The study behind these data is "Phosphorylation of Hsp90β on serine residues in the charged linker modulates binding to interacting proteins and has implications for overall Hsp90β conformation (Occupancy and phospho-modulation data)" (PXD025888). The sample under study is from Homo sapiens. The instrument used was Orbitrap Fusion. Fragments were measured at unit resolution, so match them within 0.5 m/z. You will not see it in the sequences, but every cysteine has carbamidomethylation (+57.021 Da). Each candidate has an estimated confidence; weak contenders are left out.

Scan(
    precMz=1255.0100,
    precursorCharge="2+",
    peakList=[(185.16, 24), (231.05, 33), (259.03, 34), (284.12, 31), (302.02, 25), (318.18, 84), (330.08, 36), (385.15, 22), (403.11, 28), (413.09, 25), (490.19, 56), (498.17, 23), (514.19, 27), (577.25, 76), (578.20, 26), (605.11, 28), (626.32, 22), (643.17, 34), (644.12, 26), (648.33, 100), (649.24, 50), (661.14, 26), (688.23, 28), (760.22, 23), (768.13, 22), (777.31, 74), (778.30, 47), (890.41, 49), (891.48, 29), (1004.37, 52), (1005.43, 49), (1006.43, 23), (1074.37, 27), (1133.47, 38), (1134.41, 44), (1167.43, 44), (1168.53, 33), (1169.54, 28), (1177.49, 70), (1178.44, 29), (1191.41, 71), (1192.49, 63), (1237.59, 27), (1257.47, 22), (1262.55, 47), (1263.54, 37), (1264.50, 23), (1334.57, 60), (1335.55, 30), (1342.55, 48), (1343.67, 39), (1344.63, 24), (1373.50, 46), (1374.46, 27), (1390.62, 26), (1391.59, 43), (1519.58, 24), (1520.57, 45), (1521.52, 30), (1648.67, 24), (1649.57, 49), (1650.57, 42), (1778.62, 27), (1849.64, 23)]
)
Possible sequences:
#1 TEGDEEAEEEQEENLEASGDYK(+8) (very strong, 99%)
PTMs: a heavy SILAC label on K22
Chemical formula: C94[13C]6H149N23[15N]2O50
Error: +1.1 ppm
Matched intensity: 42%
Backbone bonds with an ion: 15 of 21
Source protein: X-ray repair cross-complementing protein 6 (XRCC6, P12956)
Residues: 10-31
Organism: Homo sapiens
Annotated peaks: 318.18: y2 +YK(+8) | 490.19: y4 +GD | 577.25: y5 +S | 648.33: y6 +A | 777.31: y7 +E | 890.41: y8 +L | 1004.37: y9 +N | 1133.47: y10 +E | 1262.55: y11 +E | 1390.62: y12 +Q | 1519.58: y13 +E | 1648.67: y14 +E | 231.05: b2 +TE | 403.11: b4 +GD | 661.14: b6 +EE | 385.15: b4-H2O | 514.19: b5-H2O | 643.17: b6-H2O | 760.22: y13++ or y7-NH3 | 578.20: y5 M+1 | 649.24: y6 M+1 | 778.30: y7 M+1 | 891.48: y8 M+1 | 1263.54: y11 M+1